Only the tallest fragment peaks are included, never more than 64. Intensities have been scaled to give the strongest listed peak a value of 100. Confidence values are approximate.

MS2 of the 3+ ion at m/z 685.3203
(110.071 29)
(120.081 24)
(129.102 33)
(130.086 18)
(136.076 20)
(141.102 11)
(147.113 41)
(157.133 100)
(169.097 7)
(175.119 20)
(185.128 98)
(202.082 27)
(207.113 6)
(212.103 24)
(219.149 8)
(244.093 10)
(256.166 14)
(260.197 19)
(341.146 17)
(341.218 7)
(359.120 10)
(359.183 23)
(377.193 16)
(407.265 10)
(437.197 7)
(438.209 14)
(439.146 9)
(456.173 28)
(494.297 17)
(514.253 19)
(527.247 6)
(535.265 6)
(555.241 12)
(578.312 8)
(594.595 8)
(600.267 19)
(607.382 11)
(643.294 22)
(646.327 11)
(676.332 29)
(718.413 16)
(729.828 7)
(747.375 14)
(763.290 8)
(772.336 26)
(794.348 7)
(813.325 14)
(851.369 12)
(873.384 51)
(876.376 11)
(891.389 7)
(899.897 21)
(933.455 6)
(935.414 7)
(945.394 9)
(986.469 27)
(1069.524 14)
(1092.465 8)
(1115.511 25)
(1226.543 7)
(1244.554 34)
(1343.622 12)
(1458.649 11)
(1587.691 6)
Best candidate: ALAPNEDVEELTEEHW(ox)R
Estimated probability: 0.90
Runners-up: -
Modified residues: oxidation on W16 | Chemical formula: C88H132N24O33 | Theoretical neutral mass: 2052.9389 Da | Mass error: +0.1 ppm | Explained intensity: 63% | Bonds covered: 15 of 16 | Neutral mass: 2052.939 Da
Marked peaks:
H immonium	110.071
AP-CO internal	141.102
a2	157.133
AP internal	169.097
y1	175.119
b2	185.128
PN internal	212.103
NE internal	244.093
b3	256.166
PNE internal	341.146
NED internal	359.120
y2-H2O	359.183
y2	377.193
y6 2+	437.197
PNED internal	456.173
y3	514.253
PNEDV internal	555.241
y14 3+	600.267
y4	643.294
y11 2+	729.828
y5	772.336
y12 2+	794.348
y13 2+	851.369
y6	873.384
y14-NH3 2+	891.389
y14 2+	899.897
y15 2+	935.414
y7	986.469
y8	1115.511
y9-H2O	1226.543
y9	1244.554
y10	1343.622
y11	1458.649
y12	1587.691

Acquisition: Protein digestion was performed with trypsin. Instrument: Orbitrap Exploris 480; fragmentation: HCD.